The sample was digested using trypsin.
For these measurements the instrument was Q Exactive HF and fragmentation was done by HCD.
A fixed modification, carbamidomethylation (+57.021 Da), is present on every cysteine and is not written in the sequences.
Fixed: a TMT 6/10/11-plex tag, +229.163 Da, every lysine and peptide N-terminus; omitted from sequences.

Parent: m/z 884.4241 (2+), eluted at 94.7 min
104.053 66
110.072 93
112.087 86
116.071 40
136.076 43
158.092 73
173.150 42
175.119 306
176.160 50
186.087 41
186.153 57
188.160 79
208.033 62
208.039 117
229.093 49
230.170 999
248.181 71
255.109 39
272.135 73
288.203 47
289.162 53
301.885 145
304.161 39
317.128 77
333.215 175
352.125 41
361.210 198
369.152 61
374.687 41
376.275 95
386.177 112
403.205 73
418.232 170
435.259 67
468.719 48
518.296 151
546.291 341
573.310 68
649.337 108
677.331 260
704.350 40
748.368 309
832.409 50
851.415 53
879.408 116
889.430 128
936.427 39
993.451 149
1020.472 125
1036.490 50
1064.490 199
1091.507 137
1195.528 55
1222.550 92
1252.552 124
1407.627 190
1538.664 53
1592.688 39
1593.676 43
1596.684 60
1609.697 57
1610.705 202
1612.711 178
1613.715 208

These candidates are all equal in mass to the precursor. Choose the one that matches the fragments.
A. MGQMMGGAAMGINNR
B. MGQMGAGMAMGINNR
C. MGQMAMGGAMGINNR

C fits best.

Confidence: 99%
Interpreted peaks:
imm. M 104.05
imm. R-NH3 112.09
y1-NH3 158.09
y1 175.12
int. GQ 186.09
int. NN 229.09
tag ion 230.17
y2-NH3 272.14
y2 289.16
int. GQM 317.13
a1 333.22
b1 361.21
y3-NH3 386.18
y3 403.21
b2 418.23
a3 518.30
b3 546.29
y5 573.31
a4 649.34
b4 677.33
y6 704.35
b5 748.37
y8 832.41
a6 851.42
b6 879.41
y9 889.43
b7 936.43
b8 993.45
y10 1020.47
a9 1036.49
b9 1064.49
y11 1091.51
b10 1195.53
y12 1222.55
b11 1252.55
y14 1407.63